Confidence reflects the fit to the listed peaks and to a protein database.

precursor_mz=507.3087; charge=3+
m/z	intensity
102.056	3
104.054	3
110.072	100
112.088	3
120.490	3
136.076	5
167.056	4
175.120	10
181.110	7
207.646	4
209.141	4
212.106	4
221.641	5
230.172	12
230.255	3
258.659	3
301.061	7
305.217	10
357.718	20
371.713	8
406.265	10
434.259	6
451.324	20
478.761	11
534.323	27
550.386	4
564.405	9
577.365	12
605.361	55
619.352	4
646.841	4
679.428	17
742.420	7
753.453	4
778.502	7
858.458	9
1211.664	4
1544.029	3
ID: (+304.21)-TQAHVDLK(+304.21)
Estimated confidence: 99%
Could also be: nothing close
Modified residues: a TMTpro tag on the N-terminus and a TMTpro tag on K8
Formula: C55[13C]14H116N14[15N]4O19
Share of listed intensity explained: 68%
Bond coverage: 7 of 7
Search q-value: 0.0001
From protein: Family with sequence similarity 217, member B (Fam217b, A2AJW5)
Taxon: Mus musculus
Annotated peaks: 110.072 -> imm H | 305.217 -> cleaved tag | 371.713 -> b4²⁺ | 406.265 -> b1 | 451.324 -> y1 | 478.761 -> b6²⁺ | 534.323 -> b2 | 564.405 -> y2 | 577.365 -> a3 | 605.361 -> b3 | 679.428 -> y3 | 742.420 -> b4 | 778.502 -> y4

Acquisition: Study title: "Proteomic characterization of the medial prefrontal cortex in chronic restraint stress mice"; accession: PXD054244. Sample source (organism): Mus musculus. Sample conditions: material: medial prefrontal cortex. Proteins were proteolysed with trypsin. Acquisition instrument: Orbitrap Fusion Lumos.